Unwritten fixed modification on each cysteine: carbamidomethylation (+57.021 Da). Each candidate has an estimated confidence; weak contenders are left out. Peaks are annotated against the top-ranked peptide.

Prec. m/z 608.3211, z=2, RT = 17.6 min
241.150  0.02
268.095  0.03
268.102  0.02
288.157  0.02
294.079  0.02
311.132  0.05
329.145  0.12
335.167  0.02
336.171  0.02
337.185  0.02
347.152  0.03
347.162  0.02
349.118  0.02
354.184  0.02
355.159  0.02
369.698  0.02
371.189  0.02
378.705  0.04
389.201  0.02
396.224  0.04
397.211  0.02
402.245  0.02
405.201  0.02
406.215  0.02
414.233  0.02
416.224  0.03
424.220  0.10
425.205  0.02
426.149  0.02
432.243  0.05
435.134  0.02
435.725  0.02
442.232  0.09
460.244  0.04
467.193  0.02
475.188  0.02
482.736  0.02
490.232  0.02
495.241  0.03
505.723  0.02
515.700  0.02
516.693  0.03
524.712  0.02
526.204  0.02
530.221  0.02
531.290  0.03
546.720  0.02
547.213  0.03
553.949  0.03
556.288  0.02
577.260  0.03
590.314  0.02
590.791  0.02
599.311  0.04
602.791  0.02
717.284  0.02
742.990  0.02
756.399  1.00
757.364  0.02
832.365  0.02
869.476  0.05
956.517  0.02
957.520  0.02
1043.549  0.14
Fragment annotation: 288.157 int SSL | 329.145 b4-18 | 347.152 b4 | 355.159 int PQE | 369.698 y6-18^2 | 378.705 y6^2 | 389.201 int TSSL | 402.245 y3 | 432.243 a5 | 442.232 b5-18 | 460.244 b5 | 531.290 y4 | 599.311 precursor-18^2 | 756.399 y6 | 869.476 y7 | 956.517 y8 | 1043.549 y9
First choice: ATSSLPQEVQR
P(correct): 99%
Elemental formula: C50H86N16O19
Mass error: +1.8 ppm
Share of listed intensity explained: 62%
Cleavages seen: 6 of 10
Observed mass: 1214.628 Da

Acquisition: The sample under study is from Brucella abortus. Experimental condition: material: cell lysate; extract: Strep-tag affinity pull-down of MpcA (MagStrep XT beads). The peptides come from proteins digested with trypsin. Run on timsTOF Pro.